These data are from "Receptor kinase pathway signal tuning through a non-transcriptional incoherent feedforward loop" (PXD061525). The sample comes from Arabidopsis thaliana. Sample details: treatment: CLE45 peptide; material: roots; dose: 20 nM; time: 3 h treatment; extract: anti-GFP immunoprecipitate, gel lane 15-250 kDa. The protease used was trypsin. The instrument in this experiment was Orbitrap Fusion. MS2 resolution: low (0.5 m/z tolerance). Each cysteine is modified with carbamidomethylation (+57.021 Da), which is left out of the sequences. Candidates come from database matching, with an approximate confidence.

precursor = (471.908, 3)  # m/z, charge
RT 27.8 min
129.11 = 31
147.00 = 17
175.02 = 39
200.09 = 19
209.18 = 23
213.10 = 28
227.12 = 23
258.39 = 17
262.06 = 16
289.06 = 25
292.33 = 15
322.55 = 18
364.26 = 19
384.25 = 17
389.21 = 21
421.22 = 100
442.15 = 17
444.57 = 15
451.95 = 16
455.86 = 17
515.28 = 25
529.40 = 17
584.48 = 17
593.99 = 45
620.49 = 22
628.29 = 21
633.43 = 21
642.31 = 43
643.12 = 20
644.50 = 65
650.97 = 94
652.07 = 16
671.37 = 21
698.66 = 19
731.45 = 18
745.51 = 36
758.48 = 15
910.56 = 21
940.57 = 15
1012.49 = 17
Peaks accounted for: y7^2+ = 421.22; y11^2+ = 650.97; y10^2+ = 593.99; y1 = 175.02; y2 = 289.06; y4 = 515.28; b11^2+ = 620.49; y5 = 628.29; a2 = 200.09; y4^2+ = 258.39; y9^2+ = 529.40
Top candidate: INETDGRLPENR, probability 99%
Bond coverage: 8 of 11